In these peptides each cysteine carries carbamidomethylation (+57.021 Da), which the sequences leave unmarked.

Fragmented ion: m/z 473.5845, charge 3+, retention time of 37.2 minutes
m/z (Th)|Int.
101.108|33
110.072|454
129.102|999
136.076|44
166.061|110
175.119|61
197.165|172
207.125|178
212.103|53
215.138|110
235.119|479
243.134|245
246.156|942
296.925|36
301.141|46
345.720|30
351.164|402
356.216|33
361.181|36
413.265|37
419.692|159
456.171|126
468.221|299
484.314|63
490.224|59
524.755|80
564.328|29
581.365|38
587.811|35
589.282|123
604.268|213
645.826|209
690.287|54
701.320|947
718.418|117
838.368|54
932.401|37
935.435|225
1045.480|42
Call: KIELPHPNEDAR
Confidence: 0.99
Next best: none
Modifications: none | Cleavages seen: 11 of 11 | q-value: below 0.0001 | Measured neutral mass: 1417.732 Da | Order not fixed by the main ion series: none
Assignments:
101.108	a1
110.072	imm H
175.119	y1
207.125	internal-PH-CO
212.103	internal-PN
215.138	internal-IE-CO
235.119	internal-PH
243.134	internal-IE
246.156	y2
351.164	y6++
356.216	internal-IEL
361.181	y3
419.692	y7++
456.171	internal-PNED
468.221	y8++
484.314	b4
490.224	y4
524.755	y9++
564.328	b5-NH3
581.365	b5
589.282	y10++
604.268	y5
645.826	y11++
690.287	internal-PHPNED
701.320	y6
718.418	b6
838.368	y7
935.435	y8

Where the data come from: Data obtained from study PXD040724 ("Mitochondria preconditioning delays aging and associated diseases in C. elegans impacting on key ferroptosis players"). Sampled organism(s): Caenorhabditis elegans. About 4000 worms per sample lysed with a TissueLyser II, in-solution tryptic digestion, micro-SPE clean-up, LC-MS/MS on a Q Exactive. Conditions of this sample: material: whole worms; extract: tryptic digest of worm lysate. The digesting enzyme was trypsin. Spectra were acquired on Q Exactive.